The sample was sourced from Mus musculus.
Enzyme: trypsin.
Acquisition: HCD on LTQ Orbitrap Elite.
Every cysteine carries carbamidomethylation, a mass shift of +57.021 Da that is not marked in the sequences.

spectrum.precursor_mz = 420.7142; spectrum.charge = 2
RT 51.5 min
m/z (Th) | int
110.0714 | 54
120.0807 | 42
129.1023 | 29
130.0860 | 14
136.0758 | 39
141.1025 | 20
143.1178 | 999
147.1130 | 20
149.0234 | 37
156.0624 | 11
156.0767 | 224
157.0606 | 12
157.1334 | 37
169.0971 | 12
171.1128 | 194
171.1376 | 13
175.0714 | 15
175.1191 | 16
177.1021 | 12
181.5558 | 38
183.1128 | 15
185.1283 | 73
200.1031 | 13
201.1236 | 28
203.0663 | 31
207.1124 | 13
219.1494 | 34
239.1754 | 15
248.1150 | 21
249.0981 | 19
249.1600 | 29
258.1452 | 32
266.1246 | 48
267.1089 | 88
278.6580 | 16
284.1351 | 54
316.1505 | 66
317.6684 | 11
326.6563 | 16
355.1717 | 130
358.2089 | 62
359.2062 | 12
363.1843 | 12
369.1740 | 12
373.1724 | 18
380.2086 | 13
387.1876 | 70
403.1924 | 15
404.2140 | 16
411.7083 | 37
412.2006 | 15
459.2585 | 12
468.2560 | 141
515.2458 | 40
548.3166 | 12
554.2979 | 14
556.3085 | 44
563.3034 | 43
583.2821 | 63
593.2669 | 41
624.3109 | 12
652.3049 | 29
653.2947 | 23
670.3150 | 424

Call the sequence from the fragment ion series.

The precursor has m/z 420.7142 and charge 2+, which gives a neutral mass of 839.414 Da.

Series: y; read from: C-terminus; start: water plus a proton (19.018):
y1 156.0767: +137.0589 = H
y2 284.1351: +128.0584 = Q
y3 355.1717: +71.0366 = A
y4 468.2560: +113.0843 = L/I
y5 583.2821: +115.0261 = D
y6 670.3150: +87.0329 = S
Spacing between the final y ion and MH+: 170.11 = a gap consistent with A + V, or G + L/I

b ladder (N-terminus first), start = proton (1.007):
b2 171.1128: +170.1055 = a gap consistent with A + V, or G + L/I
b3 258.1452: +87.0324 = S
b4 373.1724: +115.0272 = D

Sequence with mass gaps: {170.1055}SDLAQH. Each L may be isoleucine.

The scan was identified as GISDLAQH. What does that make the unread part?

GI weighs 170.106, for the gap of 170.1055.
Total: 839.414 Da calculated, 839.414 Da from the precursor.

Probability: 0.99
Fragment assignments: 156.0767 [y1], 284.1351 [y2], 355.1717 [y3], 468.2560 [y4], 583.2821 [y5], 670.3150 [y6], 171.1128 [b2], 258.1452 [b3], 373.1724 [b4], 266.1246 [y2-H2O], 267.1089 [y2-NH3], 652.3049 [y6-H2O], 653.2947 [y6-NH3], 326.6563 [y6-H2O(2+)], 143.1178 [a2], 411.7083 [precursor-H2O(2+)], 412.2006 [precursor-NH3(2+)], 157.1334 [internal LA-CO], 175.0714 [internal SD-CO], 183.1128 [internal IS-H2O], 185.1283 [internal LA], 200.1031 [internal AQ], 201.1236 [internal IS], 203.0663 [internal SD], 316.1505 [internal ISD], 387.1876 [internal SDLA], 110.0714 [immonium H]